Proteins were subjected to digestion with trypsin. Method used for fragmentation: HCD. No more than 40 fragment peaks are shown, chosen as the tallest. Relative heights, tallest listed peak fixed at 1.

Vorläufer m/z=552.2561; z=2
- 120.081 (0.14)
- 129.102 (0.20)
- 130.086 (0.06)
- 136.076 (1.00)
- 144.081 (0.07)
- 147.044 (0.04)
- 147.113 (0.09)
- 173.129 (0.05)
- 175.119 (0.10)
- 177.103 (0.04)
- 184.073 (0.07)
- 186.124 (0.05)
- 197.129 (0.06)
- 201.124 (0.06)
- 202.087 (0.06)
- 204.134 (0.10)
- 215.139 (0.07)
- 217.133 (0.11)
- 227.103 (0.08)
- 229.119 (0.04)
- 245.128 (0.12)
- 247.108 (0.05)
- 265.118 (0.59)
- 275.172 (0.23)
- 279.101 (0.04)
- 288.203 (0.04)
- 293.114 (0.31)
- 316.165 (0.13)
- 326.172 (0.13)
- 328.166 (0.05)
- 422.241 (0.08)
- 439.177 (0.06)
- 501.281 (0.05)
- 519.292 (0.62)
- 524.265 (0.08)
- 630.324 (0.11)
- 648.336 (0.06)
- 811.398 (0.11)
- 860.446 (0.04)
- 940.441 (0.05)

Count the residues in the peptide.
The peptide has 9 residues.

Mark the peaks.
136.076,Imm-Y
519.292,y5
265.118,a2
293.114,b2
275.172,y3
129.102,y1-18
120.081,Imm-F
316.165,internal PFA
245.128,internal PF
217.133,internal PF-28
811.398,y7
204.134,y2
147.113,y1
422.241,y4
227.103,internal Q[Deamidated]P
130.086,y1-17
648.336,y6
186.124,y2-18
940.441,y8

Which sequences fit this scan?
1) YEYQ[Deamidated]PFAGK, 0.99

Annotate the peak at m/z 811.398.
That peak, m/z 811.398, is y7: the last 7 residues (YQPFAGK), charge 1+.

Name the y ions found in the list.
y1, y2, y3, y4, y5, y6, y7 and y8.